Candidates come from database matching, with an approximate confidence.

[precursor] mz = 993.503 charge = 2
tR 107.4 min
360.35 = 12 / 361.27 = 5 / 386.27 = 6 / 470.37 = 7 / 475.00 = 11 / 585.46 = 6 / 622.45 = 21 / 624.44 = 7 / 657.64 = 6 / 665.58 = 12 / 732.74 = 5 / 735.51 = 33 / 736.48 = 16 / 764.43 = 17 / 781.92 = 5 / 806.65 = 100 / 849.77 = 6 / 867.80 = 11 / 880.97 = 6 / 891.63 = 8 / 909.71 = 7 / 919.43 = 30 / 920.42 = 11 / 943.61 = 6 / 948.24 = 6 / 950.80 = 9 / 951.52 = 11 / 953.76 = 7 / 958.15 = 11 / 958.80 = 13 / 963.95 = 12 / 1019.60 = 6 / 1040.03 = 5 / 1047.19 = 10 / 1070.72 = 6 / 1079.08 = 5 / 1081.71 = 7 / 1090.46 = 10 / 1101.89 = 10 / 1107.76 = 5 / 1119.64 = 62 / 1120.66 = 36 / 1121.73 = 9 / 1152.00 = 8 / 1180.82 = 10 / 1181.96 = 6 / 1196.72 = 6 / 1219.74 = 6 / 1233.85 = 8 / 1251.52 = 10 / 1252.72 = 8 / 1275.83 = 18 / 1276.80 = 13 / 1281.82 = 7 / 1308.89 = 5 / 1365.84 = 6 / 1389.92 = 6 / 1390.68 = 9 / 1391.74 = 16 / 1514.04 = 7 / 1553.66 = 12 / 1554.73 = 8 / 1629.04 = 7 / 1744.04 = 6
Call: VGLYYDGVEALALFDGQR
Confidence: 99%
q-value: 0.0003 | Observed mass: 1984.991 Da
Fragment annotation:
360.35 → y3
622.45 → y5
735.51 → y6
736.48 → y6 iso1
806.65 → y7
867.80 → b8
919.43 → y8
920.42 → y8 iso1
1119.64 → y10
1120.66 → y10 iso1
1180.82 → b11
1181.96 → b11 iso1
1233.85 → b12-H2O
1251.52 → b12
1252.72 → b12 iso1
1275.83 → y12
1276.80 → y12 iso1
1390.68 → y13
1553.66 → y14
1554.73 → y14 iso1

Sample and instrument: Species in the dataset: Triticum aestivum and [Pennisetum] glaucum subsp. monodii. The sample: extract: total protein, SDS-PAGE pre-fractionated, in-gel tryptic digest. For digestion, trypsin was used. Instrument: LTQ Orbitrap Elite; fragmentation: CID. Fragments were measured at unit resolution, so match them within 0.5 m/z.